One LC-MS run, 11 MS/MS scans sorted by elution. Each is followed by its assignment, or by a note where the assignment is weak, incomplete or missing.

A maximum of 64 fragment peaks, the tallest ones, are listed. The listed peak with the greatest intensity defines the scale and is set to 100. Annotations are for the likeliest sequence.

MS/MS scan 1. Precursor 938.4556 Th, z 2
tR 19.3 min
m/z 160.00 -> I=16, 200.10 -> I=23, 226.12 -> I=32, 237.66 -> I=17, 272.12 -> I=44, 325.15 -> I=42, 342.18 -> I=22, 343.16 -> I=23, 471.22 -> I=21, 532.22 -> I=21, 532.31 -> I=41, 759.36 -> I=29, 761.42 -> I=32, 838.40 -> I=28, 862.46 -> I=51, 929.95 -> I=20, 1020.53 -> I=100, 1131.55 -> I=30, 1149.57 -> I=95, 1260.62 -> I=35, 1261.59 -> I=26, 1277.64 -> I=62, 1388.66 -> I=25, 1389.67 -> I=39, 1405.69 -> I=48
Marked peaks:
ion	m/z
int(AQ)	200.10
b3	272.12
b4-H2O	325.15
int(AAAQ)	342.18
b4	343.16
b5	471.22
y4	532.31
y6	761.42
y15 2+	838.40
y7	862.46
parent-NH3 2+	929.95
y9	1020.53
y10-H2O	1131.55
y10	1149.57
y11-NH3	1260.62
y11	1277.64
y12-NH3	1388.66
y12-NH3 isotope	1389.67
y12	1405.69
Assignment: EAAAQQQESATTQK[Carbamidomethyl]AEK
ID confidence: likely

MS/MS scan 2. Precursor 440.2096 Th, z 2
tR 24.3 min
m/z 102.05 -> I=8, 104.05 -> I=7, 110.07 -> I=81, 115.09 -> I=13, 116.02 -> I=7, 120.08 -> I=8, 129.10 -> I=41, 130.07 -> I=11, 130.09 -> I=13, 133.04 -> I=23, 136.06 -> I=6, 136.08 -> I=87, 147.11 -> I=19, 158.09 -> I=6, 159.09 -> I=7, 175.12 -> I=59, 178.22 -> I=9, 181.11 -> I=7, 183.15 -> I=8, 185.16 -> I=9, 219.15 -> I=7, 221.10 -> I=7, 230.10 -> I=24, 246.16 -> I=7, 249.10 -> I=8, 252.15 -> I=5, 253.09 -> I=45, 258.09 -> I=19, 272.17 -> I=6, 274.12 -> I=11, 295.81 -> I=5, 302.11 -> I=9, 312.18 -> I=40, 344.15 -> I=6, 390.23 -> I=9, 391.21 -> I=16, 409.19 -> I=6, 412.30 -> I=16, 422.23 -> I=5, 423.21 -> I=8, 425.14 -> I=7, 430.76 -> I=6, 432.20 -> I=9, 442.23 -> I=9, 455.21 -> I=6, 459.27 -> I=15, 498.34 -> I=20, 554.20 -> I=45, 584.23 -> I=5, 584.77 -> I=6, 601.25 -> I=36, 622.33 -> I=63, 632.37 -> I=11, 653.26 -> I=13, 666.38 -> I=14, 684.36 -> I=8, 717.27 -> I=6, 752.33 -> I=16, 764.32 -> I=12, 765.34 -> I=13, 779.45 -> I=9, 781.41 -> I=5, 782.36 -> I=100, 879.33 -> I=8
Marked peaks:
ion	m/z
imm C(cam)	133.04
imm Y	136.08
y1-NH3	158.09
y1	175.12
a2	230.10
y2	246.16
b2	258.09
y4	459.27
y5	622.33
y6-NH3	765.34
y6	782.36
Assignment: PC[Carbamidomethyl]YNVAR
ID confidence: confident
Chemical formula: C37H58N12O11S
Precursor mass error: -2.5 ppm
Matched intensity: 37%
Source protein: Mechanosensitive cation channel TMEM63B (TMEM63B, Q5T3F8)
Order not shown by the fragments: N4-V5

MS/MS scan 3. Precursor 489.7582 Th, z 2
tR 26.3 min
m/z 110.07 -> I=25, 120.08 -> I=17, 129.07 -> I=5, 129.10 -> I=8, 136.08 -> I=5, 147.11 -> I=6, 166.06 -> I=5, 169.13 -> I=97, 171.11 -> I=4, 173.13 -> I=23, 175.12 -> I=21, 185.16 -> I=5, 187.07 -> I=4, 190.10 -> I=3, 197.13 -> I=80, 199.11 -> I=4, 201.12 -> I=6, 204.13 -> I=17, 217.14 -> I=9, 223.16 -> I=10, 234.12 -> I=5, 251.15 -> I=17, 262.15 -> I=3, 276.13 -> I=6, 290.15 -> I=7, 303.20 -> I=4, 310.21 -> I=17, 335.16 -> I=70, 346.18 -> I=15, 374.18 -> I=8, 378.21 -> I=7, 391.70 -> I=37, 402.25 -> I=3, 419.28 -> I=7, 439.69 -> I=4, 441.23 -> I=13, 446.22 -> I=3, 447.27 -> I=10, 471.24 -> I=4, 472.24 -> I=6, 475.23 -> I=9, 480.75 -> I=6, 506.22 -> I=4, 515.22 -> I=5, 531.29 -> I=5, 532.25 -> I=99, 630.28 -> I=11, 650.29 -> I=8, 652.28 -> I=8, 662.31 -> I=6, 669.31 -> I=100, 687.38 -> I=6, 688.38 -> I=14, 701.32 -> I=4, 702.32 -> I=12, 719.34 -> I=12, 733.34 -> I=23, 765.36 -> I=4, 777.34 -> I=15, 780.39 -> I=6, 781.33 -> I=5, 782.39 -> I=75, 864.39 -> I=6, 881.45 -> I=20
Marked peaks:
ion	m/z
imm H	110.07
a2	169.13
y1	175.12
int(GE)	187.07
b2	197.13
int(LH-CO)	223.16
int(LH)	251.15
b3	310.21
y6 2+	335.16
y3	346.18
y7 2+	391.70
a4	419.28
y8 2+	441.23
b4	447.27
y4	475.23
parent-H2O 2+	480.75
y5-NH3	515.22
y5	532.25
y6-NH3	652.28
y6	669.31
y7-NH3	765.36
y7	782.39
y8	881.45
Assignment: PVLHGEGNR
ID confidence: confident
Chemical formula: C41H67N15O13
Precursor mass error: -2.5 ppm
Matched intensity: 70%
Source protein: Aryl-hydrocarbon-interacting protein-like 1 (AIPL1, Q9NZN9)
Order not shown by the fragments: G7-N8

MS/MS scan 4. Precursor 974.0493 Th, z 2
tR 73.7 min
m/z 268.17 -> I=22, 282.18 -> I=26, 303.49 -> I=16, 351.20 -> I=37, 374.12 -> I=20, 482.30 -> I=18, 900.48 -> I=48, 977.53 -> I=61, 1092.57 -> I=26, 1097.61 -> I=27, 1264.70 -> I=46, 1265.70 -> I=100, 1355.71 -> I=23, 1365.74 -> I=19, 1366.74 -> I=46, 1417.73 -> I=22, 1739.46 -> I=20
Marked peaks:
ion	m/z
int(PAV)	268.17
b3	282.18
b5	482.30
y8	900.48
y12	1264.70
y12 isotope	1265.70
y13	1365.74
y13 isotope	1366.74
Assignment: LPAVTVTPAPVPDIKGDQK at M+1
ID confidence: probable
Chemical formula: C88H148N22O27
Matched intensity: 56%
Source protein: Sodium/potassium/calcium exchanger 1 (SLC24A1, O60721)
Order not shown by the fragments: L1-A3, V4-T5, P8-V11, P12-K19

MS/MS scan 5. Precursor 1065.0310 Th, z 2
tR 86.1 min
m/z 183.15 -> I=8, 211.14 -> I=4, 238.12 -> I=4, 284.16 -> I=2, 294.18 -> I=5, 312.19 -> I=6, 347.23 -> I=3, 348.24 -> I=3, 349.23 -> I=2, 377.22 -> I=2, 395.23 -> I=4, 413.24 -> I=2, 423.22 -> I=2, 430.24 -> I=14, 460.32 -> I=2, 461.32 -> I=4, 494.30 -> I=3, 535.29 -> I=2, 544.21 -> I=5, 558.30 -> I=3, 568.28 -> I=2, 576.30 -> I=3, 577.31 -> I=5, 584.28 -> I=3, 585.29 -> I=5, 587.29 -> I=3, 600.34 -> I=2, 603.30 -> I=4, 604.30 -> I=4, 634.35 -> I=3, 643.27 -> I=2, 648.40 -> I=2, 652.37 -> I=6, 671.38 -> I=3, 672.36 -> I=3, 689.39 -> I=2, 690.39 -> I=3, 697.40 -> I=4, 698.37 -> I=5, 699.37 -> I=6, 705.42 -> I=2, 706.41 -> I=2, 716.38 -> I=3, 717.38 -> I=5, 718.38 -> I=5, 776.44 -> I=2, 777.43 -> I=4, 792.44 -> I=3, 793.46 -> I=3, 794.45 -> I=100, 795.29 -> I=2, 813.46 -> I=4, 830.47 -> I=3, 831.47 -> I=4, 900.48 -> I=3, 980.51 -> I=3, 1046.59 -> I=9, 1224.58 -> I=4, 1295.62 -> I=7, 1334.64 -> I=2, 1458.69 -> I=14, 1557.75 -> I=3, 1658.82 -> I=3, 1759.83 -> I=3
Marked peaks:
ion	m/z
int(PI-CO)	183.15
int(PI)	211.14
b3-H2O	238.12
int(TPI-H2O)	294.18
int(TPI)	312.19
int(TPIT)	413.24
y4	430.24
y6	600.34
b7-H2O	652.37
y7	697.40
y8-H2O	776.44
y8-NH3	777.43
y8	794.45
y10	980.51
y12	1224.58
y13	1295.62
y14	1458.69
y15	1557.75
y17	1759.83
Assignment: GTPITTVYAEDADPPGLPASR at M+1
ID confidence: confident
Chemical formula: C93H146N24O33
Matched intensity: 57%
Source protein: Protocadherin-15 (PCDH15, Q96QU1)
Order not shown by the fragments: G1-I4, E10-D11, A12-D13, G16-L17, P18-R21

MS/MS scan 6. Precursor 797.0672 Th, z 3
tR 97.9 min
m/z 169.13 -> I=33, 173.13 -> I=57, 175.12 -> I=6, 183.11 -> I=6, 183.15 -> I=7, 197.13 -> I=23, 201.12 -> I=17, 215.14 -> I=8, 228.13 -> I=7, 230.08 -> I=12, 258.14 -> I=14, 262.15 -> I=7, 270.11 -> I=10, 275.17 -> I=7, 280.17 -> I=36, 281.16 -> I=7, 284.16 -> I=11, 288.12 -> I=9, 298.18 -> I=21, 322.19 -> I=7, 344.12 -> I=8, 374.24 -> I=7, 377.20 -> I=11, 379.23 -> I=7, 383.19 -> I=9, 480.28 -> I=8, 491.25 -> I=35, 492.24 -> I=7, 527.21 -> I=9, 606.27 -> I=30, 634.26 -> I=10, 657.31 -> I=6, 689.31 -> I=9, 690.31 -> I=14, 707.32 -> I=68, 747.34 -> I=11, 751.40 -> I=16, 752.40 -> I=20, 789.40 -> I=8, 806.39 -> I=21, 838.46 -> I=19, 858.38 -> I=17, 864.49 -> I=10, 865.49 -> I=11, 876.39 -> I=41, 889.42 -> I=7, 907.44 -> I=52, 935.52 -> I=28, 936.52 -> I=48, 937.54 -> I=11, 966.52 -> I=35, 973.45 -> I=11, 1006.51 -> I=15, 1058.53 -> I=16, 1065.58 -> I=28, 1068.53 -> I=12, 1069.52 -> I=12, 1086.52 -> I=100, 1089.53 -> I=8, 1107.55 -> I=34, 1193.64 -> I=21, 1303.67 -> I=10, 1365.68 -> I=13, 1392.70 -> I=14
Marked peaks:
ion	m/z
int(PV-CO)	169.13
int(VT-CO)	173.13
int(VT-H2O)	183.11
int(PV)	197.13
int(VT)	201.12
a2	215.14
int(N[Deamidated]N)	230.08
y2-H2O	258.14
int(PVT-H2O)	280.17
int(PVT)	298.18
y3	377.20
y4	491.25
y5	606.27
y6-H2O	689.31
y6	707.32
b6	747.34
y7	806.39
b7-H2O	858.38
b7	876.39
y8-H2O	889.42
y8	907.44
b8	973.45
y9	1006.51
a9	1058.53
b9	1086.52
y10	1107.55
y12	1303.67
b12-H2O	1365.68
Assignment: EIYFHGEPIPVTVTVTN[Deamidated]NTEK
ID confidence: probable
Chemical formula: C108H165N25O36
Precursor mass error: -2.1 ppm
Matched intensity: 61%
Source protein: S-arrestin (SAG, P10523)
Order not shown by the fragments: E1-G6, P10-V11, T19-K21

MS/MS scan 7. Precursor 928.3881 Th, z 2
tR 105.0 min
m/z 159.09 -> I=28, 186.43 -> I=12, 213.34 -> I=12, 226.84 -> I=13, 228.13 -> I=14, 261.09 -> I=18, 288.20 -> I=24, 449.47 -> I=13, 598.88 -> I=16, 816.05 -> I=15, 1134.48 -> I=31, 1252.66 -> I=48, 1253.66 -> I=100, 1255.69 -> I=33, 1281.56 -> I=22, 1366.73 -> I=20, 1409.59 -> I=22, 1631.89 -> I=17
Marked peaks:
ion	m/z
imm W	159.09
b2	261.09
y2	288.20
y10	1134.48
y11	1281.56
y13	1409.59
Assignment: MEWGAFGDNGC[Carbamidomethyl]LDDIR
ID confidence: probable
Chemical formula: C78H114N22O27S2
Precursor mass error: -2.6 ppm
Matched intensity: 32%
Source protein: Hexokinase-1 (HK1, P19367)
Order not shown by the fragments: M1-E2, G4-A5, G7-D14, I15-R16

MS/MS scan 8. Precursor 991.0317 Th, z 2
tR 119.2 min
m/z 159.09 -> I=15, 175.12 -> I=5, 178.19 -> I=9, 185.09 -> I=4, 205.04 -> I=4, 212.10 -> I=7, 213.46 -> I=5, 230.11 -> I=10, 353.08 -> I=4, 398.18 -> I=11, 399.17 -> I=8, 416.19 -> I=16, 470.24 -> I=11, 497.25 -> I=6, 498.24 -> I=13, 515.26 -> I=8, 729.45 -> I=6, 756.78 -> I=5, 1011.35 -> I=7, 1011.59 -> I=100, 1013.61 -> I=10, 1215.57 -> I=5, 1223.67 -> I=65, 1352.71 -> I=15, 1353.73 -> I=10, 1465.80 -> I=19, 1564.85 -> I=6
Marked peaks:
ion	m/z
imm W	159.09
y1	175.12
b2-H2O	212.10
b2	230.11
b3-H2O	398.18
b3-NH3	399.17
b3	416.19
b4-H2O	497.25
b4-NH3	498.24
b4	515.26
y10	1011.59
y12	1223.67
y13	1352.71
y14	1465.80
y15	1564.85
Assignment: QTWVLEPDPGQGTAVLLR at M+1
ID confidence: probable
Chemical formula: C89H142N24O27
Matched intensity: 79%
Source protein: Fascin-2 (FSCN2, O14926)
Order not shown by the fragments: Q1-T2, P7-D8, P9-L17

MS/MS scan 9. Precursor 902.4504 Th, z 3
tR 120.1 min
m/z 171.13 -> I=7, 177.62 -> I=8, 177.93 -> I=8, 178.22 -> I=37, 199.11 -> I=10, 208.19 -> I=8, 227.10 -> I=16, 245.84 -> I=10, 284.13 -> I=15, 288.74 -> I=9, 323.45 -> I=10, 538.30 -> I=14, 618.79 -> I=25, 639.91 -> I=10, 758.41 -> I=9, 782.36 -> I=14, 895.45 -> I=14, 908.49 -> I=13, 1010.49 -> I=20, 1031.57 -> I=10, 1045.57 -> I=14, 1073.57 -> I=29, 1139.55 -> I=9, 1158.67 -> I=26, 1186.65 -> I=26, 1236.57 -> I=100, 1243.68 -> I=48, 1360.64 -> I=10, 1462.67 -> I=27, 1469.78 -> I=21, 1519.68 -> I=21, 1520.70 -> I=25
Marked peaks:
ion	m/z
int(PE-CO)	199.11
int(PE)	227.10
int(GPE)	284.13
y4	538.30
y10 2+	618.79
y6	782.36
y7	895.45
b9-H2O	908.49
y8	1010.49
a10	1045.57
b10	1073.57
b11	1186.65
y10	1236.57
b12	1243.68
y12	1462.67
b14	1469.78
y13	1519.68
y13 isotope	1520.70
Assignment: VSRPQTGLSFLGPEPEDLEDLYSR
ID confidence: probable
Chemical formula: C119H185N31O41
Precursor mass error: -1.9 ppm
Matched intensity: 73%
Source protein: 26S proteasome regulatory subunit 6B (PSMC4, P43686)
Order not shown by the fragments: V1-F10, P13-E14, P15-E16, E19-D20, L21-R24

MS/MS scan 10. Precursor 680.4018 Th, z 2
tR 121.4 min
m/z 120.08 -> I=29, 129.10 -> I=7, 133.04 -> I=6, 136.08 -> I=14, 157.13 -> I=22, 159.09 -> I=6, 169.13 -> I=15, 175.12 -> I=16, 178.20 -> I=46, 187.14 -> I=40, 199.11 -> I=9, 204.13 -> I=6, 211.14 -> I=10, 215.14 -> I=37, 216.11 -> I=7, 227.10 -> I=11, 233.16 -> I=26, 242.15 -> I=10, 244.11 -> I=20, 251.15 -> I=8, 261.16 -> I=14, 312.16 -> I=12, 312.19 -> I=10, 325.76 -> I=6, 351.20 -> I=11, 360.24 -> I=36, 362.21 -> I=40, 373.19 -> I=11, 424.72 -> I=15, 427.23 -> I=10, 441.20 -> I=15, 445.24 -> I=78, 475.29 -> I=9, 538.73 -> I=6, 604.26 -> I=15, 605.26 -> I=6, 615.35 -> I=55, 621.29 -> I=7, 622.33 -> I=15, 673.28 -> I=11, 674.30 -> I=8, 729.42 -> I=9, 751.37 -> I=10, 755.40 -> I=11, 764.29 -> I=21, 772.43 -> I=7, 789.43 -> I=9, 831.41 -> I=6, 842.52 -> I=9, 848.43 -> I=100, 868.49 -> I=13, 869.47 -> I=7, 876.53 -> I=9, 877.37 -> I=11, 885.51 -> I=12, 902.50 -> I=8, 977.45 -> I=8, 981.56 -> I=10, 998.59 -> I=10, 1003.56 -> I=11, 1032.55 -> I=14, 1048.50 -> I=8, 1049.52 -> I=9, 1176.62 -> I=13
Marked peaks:
ion	m/z
imm F	120.08
y1-H2O	129.10
a2	187.14
y2	204.13
b2	215.14
b3	362.21
y5-H2O	427.23
y5	445.24
b4	475.29
y7	615.35
y8-NH3	755.40
y8	772.43
y9-NH3	868.49
y9	885.51
y10-NH3	981.56
y10	998.59
Assignment: TLFILR[Deamidated]GLPGSGK
ID confidence: probable
Chemical formula: C63H106N16O17
Precursor mass error: -2.3 ppm
Matched intensity: 35%
Source protein: 2',3'-cyclic-nucleotide 3'-phosphodiesterase (CNP, P09543)
Order not shown by the fragments: T1-L2, G7-L8, P9-S11, G12-K13

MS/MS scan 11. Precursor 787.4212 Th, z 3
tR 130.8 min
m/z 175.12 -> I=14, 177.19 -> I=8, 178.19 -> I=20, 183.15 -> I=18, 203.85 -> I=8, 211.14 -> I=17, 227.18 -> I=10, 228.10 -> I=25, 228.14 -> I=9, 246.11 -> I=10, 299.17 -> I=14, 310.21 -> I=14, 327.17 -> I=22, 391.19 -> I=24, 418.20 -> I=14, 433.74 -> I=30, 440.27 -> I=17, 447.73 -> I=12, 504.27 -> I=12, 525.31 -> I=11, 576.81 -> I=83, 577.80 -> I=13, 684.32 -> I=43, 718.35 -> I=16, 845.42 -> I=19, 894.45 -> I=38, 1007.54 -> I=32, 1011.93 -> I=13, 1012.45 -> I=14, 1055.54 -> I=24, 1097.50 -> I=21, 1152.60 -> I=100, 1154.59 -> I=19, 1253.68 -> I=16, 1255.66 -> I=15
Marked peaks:
ion	m/z
y1	175.12
int(PI-CO)	183.15
int(PI)	211.14
int(II)	227.18
int(LN)	228.14
y3	418.20
y10 2+	576.81
b6	684.32
y7	845.42
b8	894.45
b9	1007.54
y9	1055.54
y10	1152.60
Assignment: TPEELNPIIVTPPIQAIDQDR at M+1
ID confidence: probable
Chemical formula: C104H171N27O35
Matched intensity: 54%
Source protein: Protocadherin-15 (PCDH15, Q96QU1)
Order not shown by the fragments: T1-N6, P7-I8, V10-T11, P13-I14, Q15-D18, Q19-D20

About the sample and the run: This sample is of Homo sapiens origin. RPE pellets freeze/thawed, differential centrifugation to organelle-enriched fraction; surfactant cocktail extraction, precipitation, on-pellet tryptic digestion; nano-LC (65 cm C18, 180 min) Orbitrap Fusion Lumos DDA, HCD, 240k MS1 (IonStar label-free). Sample conditions: material: retinal pigment epithelium, organelle-enriched fraction; clinical group: early AMD (Minnesota Grading System stage 2). The peptides come from proteins digested with trypsin. Instrument = Orbitrap Fusion Lumos.